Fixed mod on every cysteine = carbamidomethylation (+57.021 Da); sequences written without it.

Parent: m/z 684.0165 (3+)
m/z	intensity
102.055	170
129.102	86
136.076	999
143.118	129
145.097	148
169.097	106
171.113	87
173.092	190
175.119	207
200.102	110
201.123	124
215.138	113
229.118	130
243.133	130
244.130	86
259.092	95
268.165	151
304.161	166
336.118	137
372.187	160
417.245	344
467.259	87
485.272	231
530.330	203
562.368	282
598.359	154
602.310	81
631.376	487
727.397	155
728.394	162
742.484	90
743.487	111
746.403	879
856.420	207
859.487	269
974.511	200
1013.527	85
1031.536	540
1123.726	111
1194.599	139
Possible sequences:
1. TAAQLLEEYGDLDTLLER: secure, 99%
Mods: none | Calculated monoisotopic mass: 2049.0266 Da | Mass error: +0.5 ppm | Share of listed intensity explained: 83% | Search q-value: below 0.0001 | Neutral mass: 2049.028 Da
Fragment matches:
102.06  imm(E)
136.08  imm(Y)
145.10  a2
173.09  b2
175.12  y1
200.10  int AQ
201.12  int DL-CO
215.14  int TL
229.12  int DL
243.13  int LE
244.13  b3
259.09  int EE
304.16  y2
336.12  int YGD
372.19  b4
417.25  y3
467.26  b5-H2O
485.27  b5
530.33  y4
598.36  b6
631.38  y5
727.40  b7
728.39  y6-H2O
746.40  y6
859.49  y7
974.51  y8
1013.53  y9-H2O
1031.54  y9
1194.60  y10

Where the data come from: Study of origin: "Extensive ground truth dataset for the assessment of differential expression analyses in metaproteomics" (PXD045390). Peptides were produced with trypsin as the protease. Spectra were recorded on Orbitrap Exploris 480 using HCD fragmentation.